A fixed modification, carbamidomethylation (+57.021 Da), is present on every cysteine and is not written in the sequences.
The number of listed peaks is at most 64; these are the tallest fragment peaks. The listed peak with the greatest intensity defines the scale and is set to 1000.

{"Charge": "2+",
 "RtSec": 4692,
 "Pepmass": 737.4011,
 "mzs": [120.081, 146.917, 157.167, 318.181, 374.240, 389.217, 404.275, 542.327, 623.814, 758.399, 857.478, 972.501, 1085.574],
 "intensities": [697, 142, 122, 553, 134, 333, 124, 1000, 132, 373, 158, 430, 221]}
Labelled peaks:
y3+ +NIK: 374.240
y5+ +PA: 542.327
y7+ +TD: 758.399
y8+ +V: 857.478
y9+ +D: 972.501
y10+ +L: 1085.574
b3+ +GLF: 318.181
b4+ +A: 389.217
immonium F: 120.081
Hits:
  GLFALDVTDPANIK (0.99)
Mods: none
Chemical formula: C67H108N16O21
Theoretical neutral mass: 1472.7875 Da
Error: +0.1 ppm
Intensity explained: 88%
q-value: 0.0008
Precursor neutral mass: 1472.788 Da
Order not fixed by the main ion series: G1-F3, T8-D9, P10-A11, N12-K14

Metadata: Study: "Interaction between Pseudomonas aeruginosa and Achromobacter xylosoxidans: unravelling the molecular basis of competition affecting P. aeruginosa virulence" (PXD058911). Species listed for the study: Pseudomonas aeruginosa and Achromobacter xylosoxidans. The study examines how interaction with Achromobacter xylosoxidans reduces the virulence of Pseudomonas aeruginosa, using label-free proteomics. Proteolysis was carried out with trypsin. Mass spectrometer: Q Exactive HF.